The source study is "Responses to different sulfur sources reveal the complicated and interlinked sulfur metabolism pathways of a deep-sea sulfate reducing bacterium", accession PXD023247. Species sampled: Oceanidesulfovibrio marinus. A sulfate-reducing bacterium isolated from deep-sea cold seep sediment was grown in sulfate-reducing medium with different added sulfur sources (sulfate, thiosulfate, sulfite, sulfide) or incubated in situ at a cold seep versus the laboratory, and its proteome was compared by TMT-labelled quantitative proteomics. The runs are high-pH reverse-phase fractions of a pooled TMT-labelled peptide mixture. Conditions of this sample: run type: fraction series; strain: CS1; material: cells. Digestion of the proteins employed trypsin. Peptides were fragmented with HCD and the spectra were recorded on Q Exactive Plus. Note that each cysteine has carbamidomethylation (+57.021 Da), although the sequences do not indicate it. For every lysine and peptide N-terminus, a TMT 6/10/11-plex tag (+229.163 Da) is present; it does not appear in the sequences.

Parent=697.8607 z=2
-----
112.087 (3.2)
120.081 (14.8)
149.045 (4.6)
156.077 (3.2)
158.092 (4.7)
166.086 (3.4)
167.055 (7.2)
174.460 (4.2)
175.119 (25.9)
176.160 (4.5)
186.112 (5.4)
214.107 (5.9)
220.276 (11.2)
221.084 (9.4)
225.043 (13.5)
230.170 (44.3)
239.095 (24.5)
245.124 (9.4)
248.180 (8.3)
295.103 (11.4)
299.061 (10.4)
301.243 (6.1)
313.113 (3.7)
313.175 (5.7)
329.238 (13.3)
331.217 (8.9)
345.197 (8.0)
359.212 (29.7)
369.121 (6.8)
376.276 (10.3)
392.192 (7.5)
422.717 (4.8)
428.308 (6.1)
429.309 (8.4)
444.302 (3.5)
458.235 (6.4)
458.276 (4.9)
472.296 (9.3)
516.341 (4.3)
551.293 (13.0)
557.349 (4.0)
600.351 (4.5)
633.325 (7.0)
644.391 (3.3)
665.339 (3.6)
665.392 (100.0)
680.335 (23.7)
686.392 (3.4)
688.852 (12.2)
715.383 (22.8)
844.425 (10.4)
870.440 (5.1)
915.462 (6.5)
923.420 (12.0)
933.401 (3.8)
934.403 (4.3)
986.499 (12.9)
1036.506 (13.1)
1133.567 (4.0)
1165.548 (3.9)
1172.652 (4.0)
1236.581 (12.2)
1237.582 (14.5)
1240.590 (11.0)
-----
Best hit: EIGADEAAFSR
Assignment confidence: firm, 99%
Alternative assignments: none
Mods: only the fixed ones; Precursor error: +2.0 ppm; Backbone bonds with an ion: 9 of 10; Measured neutral mass: 1393.707 Da
Peak assignments:
ion	m/z
y1	175.12
y5	551.29
y6	680.34
y9	923.42
y10	1036.51
b1	359.21
b2	472.30
b4	600.35
b5	715.38
b6	844.43
b7	915.46
b8	986.50
b9	1133.57
y1-NH3	158.09
y2-NH3	245.12
y3-NH3	392.19
a1	331.22
a2	444.30
prec-H2O^2	688.85
immonium R-NH3	112.09
immonium F	120.08
tag ion	230.17